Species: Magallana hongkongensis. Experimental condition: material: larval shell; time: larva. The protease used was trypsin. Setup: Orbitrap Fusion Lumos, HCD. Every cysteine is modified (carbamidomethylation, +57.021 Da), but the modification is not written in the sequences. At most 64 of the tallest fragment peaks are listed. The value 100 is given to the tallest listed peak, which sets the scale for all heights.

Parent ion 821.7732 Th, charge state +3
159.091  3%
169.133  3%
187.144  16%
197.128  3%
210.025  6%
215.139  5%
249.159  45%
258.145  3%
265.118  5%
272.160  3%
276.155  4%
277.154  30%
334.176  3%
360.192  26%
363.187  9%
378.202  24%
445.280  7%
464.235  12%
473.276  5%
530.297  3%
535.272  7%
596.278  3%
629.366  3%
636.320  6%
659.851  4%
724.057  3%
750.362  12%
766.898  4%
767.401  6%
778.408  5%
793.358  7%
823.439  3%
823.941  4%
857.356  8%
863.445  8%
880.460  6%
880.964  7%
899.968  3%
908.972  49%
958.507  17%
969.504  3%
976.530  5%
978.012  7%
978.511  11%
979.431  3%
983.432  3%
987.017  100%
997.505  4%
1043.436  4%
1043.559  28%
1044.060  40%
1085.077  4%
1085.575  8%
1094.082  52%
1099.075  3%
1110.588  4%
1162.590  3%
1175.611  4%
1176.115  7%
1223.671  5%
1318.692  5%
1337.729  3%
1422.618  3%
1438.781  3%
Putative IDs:
1. LYTIGVGNLVDRGELLNTATSEK [near certain, 99%]
PTMs: none | Elemental formula: C107H179N29O37 | Share of listed intensity explained: 88% | Neutral mass: 2462.298 Da | Order not shown by the fragments: V10-D11, G13-E14, E22-K23
Ions assigned: 987.017 is y_19²⁺; 1094.082 is y_21²⁺; 908.972 is y_17²⁺; 249.159 is a_2; 1044.060 is y_20²⁺ 13C; 277.154 is b_2; 1043.559 is y_20²⁺; 360.192 is b_3-H2O; 378.202 is b_3; 958.507 is y_18²⁺; 187.144 is internal TI-CO; 464.235 is y_4; 750.362 is y_7; 978.511 is y_19-NH3²⁺; 363.187 is y_3; 1085.575 is b_21-H2O²⁺; 863.445 is y_8; 880.964 is y_16²⁺ 13C; 535.272 is y_5; 1176.115 is y_22²⁺ 13C; 978.012 is y_19-H2O²⁺; 767.401 is y_14²⁺ 13C; 880.460 is y_16²⁺; 636.320 is y_6; 1318.692 is y_12; 473.276 is b_4-H2O; 215.139 is internal TI; 976.530 is y_9; 265.118 is internal YT; 1175.611 is y_22²⁺; 1085.077 is y_21-H2O²⁺; 823.941 is y_15²⁺ 13C; 659.851 is y_12²⁺; 766.898 is y_14²⁺; 276.155 is y_2; 899.968 is y_17-H2O²⁺; 272.160 is internal TIG; 258.145 is y_2-H2O; 1162.590 is y_11; 823.439 is y_15²⁺; 197.128 is internal TI-H2O; 629.366 is b_6-H2O; 530.297 is b_5-H2O